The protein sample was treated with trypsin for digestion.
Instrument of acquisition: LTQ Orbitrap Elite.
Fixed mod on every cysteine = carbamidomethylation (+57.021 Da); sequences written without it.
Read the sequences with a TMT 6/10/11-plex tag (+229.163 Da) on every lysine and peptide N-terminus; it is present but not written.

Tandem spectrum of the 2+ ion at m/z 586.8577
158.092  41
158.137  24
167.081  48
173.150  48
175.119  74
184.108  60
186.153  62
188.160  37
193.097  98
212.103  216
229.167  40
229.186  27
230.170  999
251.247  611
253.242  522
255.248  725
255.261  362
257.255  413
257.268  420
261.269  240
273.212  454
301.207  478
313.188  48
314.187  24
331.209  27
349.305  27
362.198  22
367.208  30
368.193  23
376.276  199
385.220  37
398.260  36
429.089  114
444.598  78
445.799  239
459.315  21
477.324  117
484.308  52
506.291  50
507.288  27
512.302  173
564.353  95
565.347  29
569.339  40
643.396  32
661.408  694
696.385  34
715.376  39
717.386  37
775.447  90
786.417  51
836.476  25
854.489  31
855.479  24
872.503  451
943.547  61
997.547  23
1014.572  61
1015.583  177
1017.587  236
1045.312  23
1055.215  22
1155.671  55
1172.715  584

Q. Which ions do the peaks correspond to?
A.
230.17,tag ion
273.21,a1
301.21,b1
331.21,y4²⁺
376.28,y1
398.26,b2
459.32,y2-H2O
477.32,y2
484.31,a3
512.30,b3
564.35,y3
643.40,y4-H2O
661.41,y4
696.39,b5
775.45,y5
854.49,y6-H2O
855.48,y6-NH3
872.50,y6

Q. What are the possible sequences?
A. APNPSTK (high, 99%)

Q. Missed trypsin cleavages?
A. Missed cleavages: none.